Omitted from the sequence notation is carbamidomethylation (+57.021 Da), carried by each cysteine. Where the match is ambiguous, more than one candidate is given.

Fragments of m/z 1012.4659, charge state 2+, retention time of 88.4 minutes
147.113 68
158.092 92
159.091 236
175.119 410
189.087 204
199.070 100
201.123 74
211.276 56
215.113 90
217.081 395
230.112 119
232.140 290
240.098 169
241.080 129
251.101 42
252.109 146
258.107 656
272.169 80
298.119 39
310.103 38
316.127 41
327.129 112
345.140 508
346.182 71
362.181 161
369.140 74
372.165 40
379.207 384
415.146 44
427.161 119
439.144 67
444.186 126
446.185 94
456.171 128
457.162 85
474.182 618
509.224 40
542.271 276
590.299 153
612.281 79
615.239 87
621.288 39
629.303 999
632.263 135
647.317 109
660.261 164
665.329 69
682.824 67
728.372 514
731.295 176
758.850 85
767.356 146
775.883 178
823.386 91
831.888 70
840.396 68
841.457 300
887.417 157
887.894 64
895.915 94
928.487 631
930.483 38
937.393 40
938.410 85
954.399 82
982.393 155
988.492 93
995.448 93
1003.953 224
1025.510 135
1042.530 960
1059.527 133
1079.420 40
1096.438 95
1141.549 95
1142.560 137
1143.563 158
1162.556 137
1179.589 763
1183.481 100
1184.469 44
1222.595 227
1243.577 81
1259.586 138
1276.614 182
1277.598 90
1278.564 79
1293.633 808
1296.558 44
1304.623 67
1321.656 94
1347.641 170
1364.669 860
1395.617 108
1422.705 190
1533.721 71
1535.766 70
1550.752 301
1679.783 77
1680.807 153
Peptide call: SEQEWANHNSLVSYFGR (firm)
Modified residues: none
Elemental formula: C89H126N26O29
Monoisotopic mass: 2022.9184 Da
Share of listed intensity explained: 81%
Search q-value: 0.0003
Measured neutral mass: 2022.917 Da
Order not fixed by the main ion series: S1-E2
Ion assignments: y1-NH3 158.092; W immonium 159.091; y1 175.119; a2 189.087; b2-H2O 199.070; internal SL 201.123; y2-NH3 215.113; b2 217.081; internal EQ-CO 230.112; y2 232.140; internal EQ-H2O 240.098; internal SY 251.101; internal NH 252.109; internal EQ 258.107; internal EW-H2O 298.119; internal EW 316.127; b3-H2O 327.129; b3 345.140; y3-NH3 362.181; internal WAN 372.165; y3 379.207; internal QEW 444.186; a4 446.185; b4-H2O 456.171; b4 474.182; internal WANH 509.224; y4 542.271; y10 2+ 590.299; y5-NH3 612.281; y5 629.303; a5 632.263; y11 2+ 647.317; b5 660.261; y6 728.372; b6 731.295; y13-NH3 2+ 767.356; y13 2+ 775.883; y14-NH3 2+ 831.888; y14 2+ 840.396; y7 841.457; b15-H2O 2+ 887.894; y15-NH3 2+ 895.915; y8 928.487; a8 954.399; b8 982.393; precursor-NH3 2+ 1003.953; y9-NH3 1025.510; y9 1042.530; b9-NH3 1079.420; b9 1096.438; y10-NH3 1162.556; y10 1179.589; b10 1183.481; y11-NH3 1276.614; y11 1293.633; b11 1296.558; y12-NH3 1347.641; y12 1364.669; b12 1395.617; y13-NH3 1533.721; y13 1550.752; y14 1679.783

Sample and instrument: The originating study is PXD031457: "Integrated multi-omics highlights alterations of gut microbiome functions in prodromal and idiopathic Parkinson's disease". Sample details: organism: human gut metagenome; material: feces. Proteins were digested with trypsin. Instrument | Q Exactive HF.